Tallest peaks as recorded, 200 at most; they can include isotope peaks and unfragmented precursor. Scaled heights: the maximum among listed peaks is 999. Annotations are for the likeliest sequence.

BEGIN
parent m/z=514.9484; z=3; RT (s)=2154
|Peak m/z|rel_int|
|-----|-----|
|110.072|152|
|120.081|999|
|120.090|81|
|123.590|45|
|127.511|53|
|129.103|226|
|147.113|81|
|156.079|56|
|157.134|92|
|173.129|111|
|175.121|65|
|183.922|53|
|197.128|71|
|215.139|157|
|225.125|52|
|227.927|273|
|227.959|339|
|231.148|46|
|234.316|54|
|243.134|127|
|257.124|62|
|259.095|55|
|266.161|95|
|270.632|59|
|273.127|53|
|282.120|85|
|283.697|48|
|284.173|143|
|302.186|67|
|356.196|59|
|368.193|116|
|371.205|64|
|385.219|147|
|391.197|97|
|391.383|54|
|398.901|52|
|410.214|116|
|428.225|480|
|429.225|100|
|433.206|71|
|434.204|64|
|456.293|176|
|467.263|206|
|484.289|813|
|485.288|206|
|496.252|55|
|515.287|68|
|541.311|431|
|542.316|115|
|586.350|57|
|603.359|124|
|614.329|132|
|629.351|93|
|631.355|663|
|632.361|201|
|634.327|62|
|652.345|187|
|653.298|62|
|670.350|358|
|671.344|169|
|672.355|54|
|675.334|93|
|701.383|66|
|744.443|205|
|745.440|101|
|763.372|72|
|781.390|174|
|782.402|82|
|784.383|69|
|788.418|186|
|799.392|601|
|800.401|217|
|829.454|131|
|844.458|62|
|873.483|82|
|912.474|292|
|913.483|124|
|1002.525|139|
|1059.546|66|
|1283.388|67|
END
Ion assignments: 147.113 (y(1) +K), 284.173 (y(2) +H), 371.205 (y(3) +S), 428.225 (y(4) +G), 541.311 (y(5) +L), 670.350 (y(6) +E), 799.392 (y(7) +E), 912.474 (y(8) +L), 1059.546 (y(9) +F), 385.219 (b(4)), 484.289 (b(5) +V), 631.355 (b(6) +F), 744.443 (b(7) +L), 873.483 (b(8) +E), 1002.525 (b(9) +E), 129.103 (y(1)-H2O), 266.161 (y(2)-H2O), 410.214 (y(4)-H2O), 652.345 (y(6)-H2O), 781.390 (y(7)-H2O), 391.197 (y(7)-H2O 2+), 120.081 (b(3)-H2O 2+), 368.193 (b(4)-NH3), 467.263 (b(5)-NH3), 614.329 (b(6)-NH3), 456.293 (a(5)), 603.359 (a(6)), 215.139 (int LE-CO), 225.125 (int LE-H2O), 243.134 (int LE), 257.124 (int AGQ), 282.120 (int GSH), 356.196 (int AGQV), 110.072 (Imm-H), 429.225 (y(4) iso1), 542.316 (y(5) iso1), 632.361 (b(6) iso1), 745.440 (b(7) iso1), 800.401 (y(7) iso1), 913.483 (y(8) iso1)
Interpretation: KAGQVFLEELGSHK
P(correct): 99%
Share of listed intensity explained: 71%; Backbone bonds with an ion: 10 of 13; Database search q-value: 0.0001; Order taken from the database: K1-Q4

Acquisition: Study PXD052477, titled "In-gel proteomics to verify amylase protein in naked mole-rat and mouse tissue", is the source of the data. The study covers Mus musculus and Heterocephalus glaber. Sample details: extract: in-gel tryptic digest. Proteolytic enzyme: trypsin. Instrument and fragmentation method: Orbitrap Exploris 480, HCD.